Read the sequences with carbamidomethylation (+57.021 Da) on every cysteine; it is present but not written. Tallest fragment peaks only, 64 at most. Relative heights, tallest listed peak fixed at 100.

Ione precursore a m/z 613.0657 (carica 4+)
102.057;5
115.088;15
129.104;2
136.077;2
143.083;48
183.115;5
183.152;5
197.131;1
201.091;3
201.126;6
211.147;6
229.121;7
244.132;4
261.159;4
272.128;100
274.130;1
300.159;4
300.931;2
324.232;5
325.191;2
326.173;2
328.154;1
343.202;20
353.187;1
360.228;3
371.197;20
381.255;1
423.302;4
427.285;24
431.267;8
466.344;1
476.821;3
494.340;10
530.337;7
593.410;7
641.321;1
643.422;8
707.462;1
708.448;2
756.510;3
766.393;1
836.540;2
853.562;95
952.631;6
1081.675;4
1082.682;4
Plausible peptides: {"LLHEFGSVEGVYENIDGMKPSK": "60%"}
Ions assigned:
y11 2+ 641.321
b7-H2O 766.393
imm. Y 136.077

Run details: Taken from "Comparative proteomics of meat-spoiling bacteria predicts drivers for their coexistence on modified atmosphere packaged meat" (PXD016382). Sample conditions: material: bacterial cells; medium: meat simulation medium; time: exponential growth phase. Proteins were subjected to digestion with trypsin. Mass spectrometer: Q Exactive HF-X. Fragmentation method: HCD.